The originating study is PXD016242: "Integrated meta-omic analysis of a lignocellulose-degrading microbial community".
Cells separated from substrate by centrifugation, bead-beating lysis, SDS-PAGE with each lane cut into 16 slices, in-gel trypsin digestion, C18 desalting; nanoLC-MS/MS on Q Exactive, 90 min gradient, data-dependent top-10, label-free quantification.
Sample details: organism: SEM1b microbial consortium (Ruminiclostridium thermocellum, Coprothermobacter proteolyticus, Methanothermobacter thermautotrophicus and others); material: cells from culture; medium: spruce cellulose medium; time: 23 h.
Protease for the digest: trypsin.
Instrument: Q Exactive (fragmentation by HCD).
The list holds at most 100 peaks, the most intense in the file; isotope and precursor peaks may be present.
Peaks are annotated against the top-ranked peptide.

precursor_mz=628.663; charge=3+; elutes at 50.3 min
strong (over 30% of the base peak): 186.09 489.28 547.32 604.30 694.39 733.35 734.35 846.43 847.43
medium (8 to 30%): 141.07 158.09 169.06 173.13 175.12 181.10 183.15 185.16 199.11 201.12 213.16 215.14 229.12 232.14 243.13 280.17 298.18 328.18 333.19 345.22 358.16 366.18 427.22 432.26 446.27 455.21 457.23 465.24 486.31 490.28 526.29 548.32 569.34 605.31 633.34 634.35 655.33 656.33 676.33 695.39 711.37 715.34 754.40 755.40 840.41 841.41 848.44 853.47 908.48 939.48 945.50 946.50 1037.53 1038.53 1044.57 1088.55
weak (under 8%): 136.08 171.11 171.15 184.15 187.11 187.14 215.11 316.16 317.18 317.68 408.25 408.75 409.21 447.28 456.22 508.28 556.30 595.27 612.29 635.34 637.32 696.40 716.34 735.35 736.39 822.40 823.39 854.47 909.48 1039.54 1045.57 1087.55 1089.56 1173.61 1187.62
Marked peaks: none made
Peptide: no peptide assigned